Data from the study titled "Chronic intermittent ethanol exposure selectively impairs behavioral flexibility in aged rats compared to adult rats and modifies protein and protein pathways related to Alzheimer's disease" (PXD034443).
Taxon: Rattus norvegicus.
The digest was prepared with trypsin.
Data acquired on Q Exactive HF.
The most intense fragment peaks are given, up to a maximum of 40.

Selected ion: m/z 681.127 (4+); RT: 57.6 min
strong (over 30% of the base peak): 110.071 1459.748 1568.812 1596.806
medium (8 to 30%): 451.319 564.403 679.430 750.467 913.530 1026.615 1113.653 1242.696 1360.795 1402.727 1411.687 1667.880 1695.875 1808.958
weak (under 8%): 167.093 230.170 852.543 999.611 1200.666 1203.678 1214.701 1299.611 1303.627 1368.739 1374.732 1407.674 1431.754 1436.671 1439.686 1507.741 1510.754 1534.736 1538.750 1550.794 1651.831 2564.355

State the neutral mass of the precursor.
The value is 2720.479 Da, the product of (m/z − 1.00728) and 4.

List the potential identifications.
(tmtpro)-DK(tmtpro)FNEC(cam)GHVLYADIK(tmtpro)
Estimated probability: 99%

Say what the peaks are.
110.071  Imm-H
451.319  y1
564.403  y2
679.430  y3
750.467  y4
852.543  b2
913.530  y5
999.611  b3
1026.615  y6
1113.653  b4
1214.701  a5
1242.696  b5
1374.732  a6
1402.727  b6
1431.754  a7
1459.748  b7
1568.812  a8
1596.806  b8
1667.880  a9
1695.875  b9
1808.958  b10

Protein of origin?
Heterogeneous nuclear ribonucleoprotein M (Hnrnpm, Q62826), residues 631 to 645; the same sequence is also encoded elsewhere (other genes: 1).

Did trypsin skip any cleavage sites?
1 found, after K2.

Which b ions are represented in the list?
b2, b3, b4, b5, b6, b7, b8, b9 and b10.

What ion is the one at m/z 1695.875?
The signal at m/z 1695.875 is annotated b9: the first 9 residues (DKFNECGHV), charge 1+.